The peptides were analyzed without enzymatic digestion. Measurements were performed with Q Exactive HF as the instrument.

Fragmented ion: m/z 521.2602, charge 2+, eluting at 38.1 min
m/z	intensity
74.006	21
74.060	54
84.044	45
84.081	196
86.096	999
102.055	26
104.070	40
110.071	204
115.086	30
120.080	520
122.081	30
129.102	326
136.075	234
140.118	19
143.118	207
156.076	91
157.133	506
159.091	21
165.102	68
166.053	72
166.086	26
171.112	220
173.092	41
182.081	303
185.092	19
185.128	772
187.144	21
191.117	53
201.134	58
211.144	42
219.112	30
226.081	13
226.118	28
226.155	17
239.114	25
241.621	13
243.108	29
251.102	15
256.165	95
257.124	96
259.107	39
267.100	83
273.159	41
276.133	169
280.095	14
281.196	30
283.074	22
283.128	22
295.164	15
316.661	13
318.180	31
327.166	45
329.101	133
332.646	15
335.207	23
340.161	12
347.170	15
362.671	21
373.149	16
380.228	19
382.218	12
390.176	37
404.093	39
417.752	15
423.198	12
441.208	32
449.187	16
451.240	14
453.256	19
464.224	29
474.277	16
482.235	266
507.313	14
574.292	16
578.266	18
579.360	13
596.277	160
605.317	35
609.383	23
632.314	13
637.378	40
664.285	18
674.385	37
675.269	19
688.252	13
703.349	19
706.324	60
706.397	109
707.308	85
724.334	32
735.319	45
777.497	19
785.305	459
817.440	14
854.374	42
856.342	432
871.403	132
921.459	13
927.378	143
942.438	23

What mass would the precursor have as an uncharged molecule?
That works out to 1040.506 Da: (m/z − 1.00728) × 2.

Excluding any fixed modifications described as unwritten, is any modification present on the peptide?
Negative.

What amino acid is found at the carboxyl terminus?
Residue: histidine (H).

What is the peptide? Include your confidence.
VAFQNPQTH (99%)

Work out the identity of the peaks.
120.08  F immonium
482.24  y4
171.11  b2
143.12  a2
110.07  H immonium
596.28  y5
871.40  y7
257.12  y2
156.08  y1
707.31  y6-17
706.32  y6-18
74.06  T immonium
84.04  Q-17 immonium
327.17  int. PQT
854.37  y7-17
390.18  int. FQN
441.21  int. NPQT
724.33  y6
318.18  b3
464.22  y4-18
239.11  y2-18
942.44  y8
362.67  y6^2+
578.27  y5-18
347.17  int. AFQ
241.62  y4^2+
340.16  int. QNP

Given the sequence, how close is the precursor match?
The theoretical m/z is 521.2592, which gives an error of +1.8 ppm.

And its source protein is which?
Cytochrome b-c1 complex subunit 2, mitochondrial (UQCRC2, P22695, Homo sapiens), residues 164 to 172.

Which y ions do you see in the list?
y1, y2, y4, y5, y6, y7 and y8.

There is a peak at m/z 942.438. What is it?
Assignment for m/z 942.438: y8, i.e. the last 8 residues (AFQNPQTH), charge 1+.